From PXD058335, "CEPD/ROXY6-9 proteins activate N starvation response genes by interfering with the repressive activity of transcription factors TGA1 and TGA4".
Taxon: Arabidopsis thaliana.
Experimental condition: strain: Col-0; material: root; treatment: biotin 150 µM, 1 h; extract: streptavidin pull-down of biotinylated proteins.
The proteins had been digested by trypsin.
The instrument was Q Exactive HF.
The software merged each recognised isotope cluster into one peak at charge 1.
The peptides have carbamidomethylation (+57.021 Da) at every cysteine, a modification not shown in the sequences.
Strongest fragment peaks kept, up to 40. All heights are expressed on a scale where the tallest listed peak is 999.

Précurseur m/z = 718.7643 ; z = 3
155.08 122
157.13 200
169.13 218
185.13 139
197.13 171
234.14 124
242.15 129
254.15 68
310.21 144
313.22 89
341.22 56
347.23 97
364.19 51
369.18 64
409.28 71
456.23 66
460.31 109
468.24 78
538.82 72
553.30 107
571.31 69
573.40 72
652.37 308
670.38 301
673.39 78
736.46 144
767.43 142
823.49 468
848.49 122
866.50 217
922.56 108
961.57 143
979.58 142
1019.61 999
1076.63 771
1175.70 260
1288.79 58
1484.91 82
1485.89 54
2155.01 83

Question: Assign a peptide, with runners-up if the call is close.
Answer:
1. ALGVETVPVLVGPVSYLLLSK (prob. 99%)

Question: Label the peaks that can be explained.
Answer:
ion	m/z
int GP	155.08
a(2)	157.13
int VP-CO	169.13
b(2)	185.13
int VP	197.13
y(2)	234.14
b(3)	242.15
int VGP	254.15
int PVL	310.21
a(4)	313.22
b(4)	341.22
y(3)	347.23
int SYL	364.19
int VPVL	409.28
y(4)	460.31
y(10)++	538.82
b(6)-H2O	553.30
b(6)	571.31
y(5)	573.40
b(7)-H2O	652.37
b(7)	670.38
int PVSYLL	673.39
y(6)	736.46
b(8)	767.43
y(7)	823.49
b(9)-H2O	848.49
b(9)	866.50
y(8)	922.56
b(10)-H2O	961.57
b(10)	979.58
y(9)	1019.61
y(10)	1076.63
y(11)	1175.70
y(12)	1288.79
y(14)	1484.91

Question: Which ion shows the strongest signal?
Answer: The ion observed at m/z 1019.61 is y(9). It represents the last 9 residues (PVSYLLLSK), charge 1+.

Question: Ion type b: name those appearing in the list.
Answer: b2, b3, b4, b6, b7, b8, b9 and b10.